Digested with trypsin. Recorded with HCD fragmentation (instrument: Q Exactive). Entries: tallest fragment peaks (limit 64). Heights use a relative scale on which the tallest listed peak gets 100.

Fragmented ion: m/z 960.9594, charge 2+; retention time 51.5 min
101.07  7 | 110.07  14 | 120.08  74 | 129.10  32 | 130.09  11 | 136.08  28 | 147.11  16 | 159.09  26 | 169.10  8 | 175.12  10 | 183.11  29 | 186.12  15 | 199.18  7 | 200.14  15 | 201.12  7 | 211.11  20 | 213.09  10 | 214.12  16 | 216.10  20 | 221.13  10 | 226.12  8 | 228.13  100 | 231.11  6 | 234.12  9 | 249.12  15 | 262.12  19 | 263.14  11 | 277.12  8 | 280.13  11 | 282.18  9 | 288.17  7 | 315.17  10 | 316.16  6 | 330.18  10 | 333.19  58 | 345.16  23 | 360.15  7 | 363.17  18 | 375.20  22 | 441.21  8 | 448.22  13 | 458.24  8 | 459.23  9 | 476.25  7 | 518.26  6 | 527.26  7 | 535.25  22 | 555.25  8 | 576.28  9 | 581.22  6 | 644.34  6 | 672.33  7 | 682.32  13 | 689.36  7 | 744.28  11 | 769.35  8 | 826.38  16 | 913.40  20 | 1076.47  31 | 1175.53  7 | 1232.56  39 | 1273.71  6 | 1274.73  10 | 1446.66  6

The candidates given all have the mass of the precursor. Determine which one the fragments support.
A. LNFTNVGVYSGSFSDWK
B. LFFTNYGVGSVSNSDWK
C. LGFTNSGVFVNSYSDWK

The answer is A, LNFTNVGVYSGSFSDWK.

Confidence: 99%
Explained peaks:
120.08 → imm F
129.10 → y1-18
130.09 → y1-17
136.08 → imm Y
147.11 → y1
159.09 → imm W
186.12 → int NV-28
200.14 → a2
211.11 → b2-17
214.12 → int NV
216.10 → int TN
221.13 → int FT-28
228.13 → b2
231.11 → int FT-18
234.12 → int NF-28
249.12 → int FT
262.12 → int NF
263.14 → int VY
315.17 → int TNV
316.16 → y2-17
333.19 → y2
345.16 → int NFT-18
363.17 → int NFT
375.20 → b3
448.22 → y3
458.24 → b4-18
459.23 → b4-17
476.25 → b4
535.25 → y4
672.33 → b6-17
682.32 → y5
689.36 → b6
769.35 → y6
826.38 → y7
913.40 → y8
1076.47 → y9
1175.53 → y10
1232.56 → y11